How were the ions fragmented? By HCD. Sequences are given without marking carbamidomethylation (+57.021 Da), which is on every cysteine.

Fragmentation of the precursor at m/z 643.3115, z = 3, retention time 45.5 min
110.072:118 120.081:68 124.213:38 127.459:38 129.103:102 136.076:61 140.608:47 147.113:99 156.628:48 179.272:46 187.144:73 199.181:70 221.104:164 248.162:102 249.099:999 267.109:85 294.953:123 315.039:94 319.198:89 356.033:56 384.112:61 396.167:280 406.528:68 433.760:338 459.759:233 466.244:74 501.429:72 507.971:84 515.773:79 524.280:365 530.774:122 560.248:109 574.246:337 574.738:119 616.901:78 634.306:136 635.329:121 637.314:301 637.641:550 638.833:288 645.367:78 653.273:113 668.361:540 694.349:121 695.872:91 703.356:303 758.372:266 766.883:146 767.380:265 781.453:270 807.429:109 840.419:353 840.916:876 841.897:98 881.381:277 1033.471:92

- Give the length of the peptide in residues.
  Number of residues: 16.

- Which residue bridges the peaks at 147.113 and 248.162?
  gap=101.049; residue=threonine (T); residue mass=101.048

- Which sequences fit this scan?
  [-17.0265]-QHFQELDEHISYVATK
Conf.: 99%

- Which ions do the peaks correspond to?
  110.072	H immonium
120.081	F immonium
129.103	y1-H2O+
136.076	Y immonium
147.113	y1+
221.104	a2+
248.162	y2+
249.099	b2+
267.109	internal EH
319.198	y3+
396.167	b3+
459.759	y8++
515.773	y9-NH3++
524.280	y9++
574.246	b9++
637.314	p-H2O+++
637.641	p-NH3+++
653.273	b5+
668.361	y6+
694.349	y12-NH3++
758.372	y13-NH3++
766.883	y13++
767.380	y13++ isotope
781.453	y7+
840.419	y14++
881.381	b7+

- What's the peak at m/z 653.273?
  The ion observed at m/z 653.273 is b5+. It represents the first 5 residues (QHFQE), charge 1+.

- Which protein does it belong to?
  Exocyst complex component 5 (EXOC5, O00471), residues 94 to 109.

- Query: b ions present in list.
  b2, b3, b5, b7 and b9.

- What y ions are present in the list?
  y1, y2, y3, y6, y7, y8, y9, y13 and y14.